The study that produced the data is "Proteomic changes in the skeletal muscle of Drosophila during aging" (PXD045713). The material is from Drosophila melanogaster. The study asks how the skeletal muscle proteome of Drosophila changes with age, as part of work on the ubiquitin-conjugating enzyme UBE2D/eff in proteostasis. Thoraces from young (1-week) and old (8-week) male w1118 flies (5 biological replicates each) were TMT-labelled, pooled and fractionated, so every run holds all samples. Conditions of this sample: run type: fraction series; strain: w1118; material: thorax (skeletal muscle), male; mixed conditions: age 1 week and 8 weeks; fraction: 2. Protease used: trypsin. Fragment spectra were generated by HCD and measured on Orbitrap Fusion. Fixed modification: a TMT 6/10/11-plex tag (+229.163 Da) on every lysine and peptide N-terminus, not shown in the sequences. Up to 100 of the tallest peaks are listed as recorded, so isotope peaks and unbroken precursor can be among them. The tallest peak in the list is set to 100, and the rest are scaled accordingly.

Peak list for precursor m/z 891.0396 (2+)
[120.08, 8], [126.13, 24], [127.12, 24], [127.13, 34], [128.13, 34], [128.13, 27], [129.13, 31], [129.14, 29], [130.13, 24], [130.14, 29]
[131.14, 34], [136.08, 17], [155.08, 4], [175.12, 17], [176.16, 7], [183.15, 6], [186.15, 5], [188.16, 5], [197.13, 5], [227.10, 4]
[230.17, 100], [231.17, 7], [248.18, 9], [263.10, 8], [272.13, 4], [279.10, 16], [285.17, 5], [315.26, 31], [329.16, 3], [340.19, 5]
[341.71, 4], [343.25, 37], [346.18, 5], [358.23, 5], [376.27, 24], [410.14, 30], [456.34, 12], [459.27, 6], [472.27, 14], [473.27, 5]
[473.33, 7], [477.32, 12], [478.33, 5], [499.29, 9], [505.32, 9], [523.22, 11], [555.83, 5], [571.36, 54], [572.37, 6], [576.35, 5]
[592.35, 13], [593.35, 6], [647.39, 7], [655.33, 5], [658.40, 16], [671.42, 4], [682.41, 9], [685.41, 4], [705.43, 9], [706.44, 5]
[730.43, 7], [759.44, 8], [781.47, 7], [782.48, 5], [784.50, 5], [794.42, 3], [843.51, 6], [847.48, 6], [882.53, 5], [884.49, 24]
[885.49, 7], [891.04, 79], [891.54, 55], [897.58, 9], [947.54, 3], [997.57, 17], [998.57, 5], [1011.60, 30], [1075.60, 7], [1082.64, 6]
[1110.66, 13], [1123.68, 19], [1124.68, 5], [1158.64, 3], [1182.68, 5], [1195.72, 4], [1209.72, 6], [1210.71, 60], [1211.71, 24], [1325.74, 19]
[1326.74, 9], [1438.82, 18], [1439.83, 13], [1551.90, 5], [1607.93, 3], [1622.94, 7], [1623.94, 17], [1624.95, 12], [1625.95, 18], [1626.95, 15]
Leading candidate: IIDSPEILVLIGNR, probability 99%
Modified residues: only the fixed ones
Explained intensity: 68%
Bonds covered: 11 of 13
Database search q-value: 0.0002
Peak annotations:
126.13: reporter ion
127.12: reporter ion
127.13: reporter ion
128.13: reporter ion
128.13: reporter ion
129.13: reporter ion
129.14: reporter ion
130.13: reporter ion
130.14: reporter ion
131.14: reporter ion
175.12: y1
227.10: internal-PE
230.17: whole tag
231.17: whole tag iso1
272.13: y2-NH3
315.26: a1
329.16: y3-NH3
340.19: internal-PEI
343.25: b1
346.18: y3
456.34: b2
459.27: y4
571.36: b3
572.37: b3 iso1
658.40: b4
671.42: y6
784.50: y7
882.53: precursor-NH3++
884.49: b6
885.49: b6 iso1
891.04: precursor++
891.54: precursor++ iso1
897.58: y8
997.57: b7
998.57: b7 iso1
1110.66: b8
1123.68: y10
1124.68: y10 iso1
1209.72: b9
1210.71: y11
1211.71: y11 iso1
1325.74: y12
1326.74: y12 iso1
1438.82: y13
1439.83: y13 iso1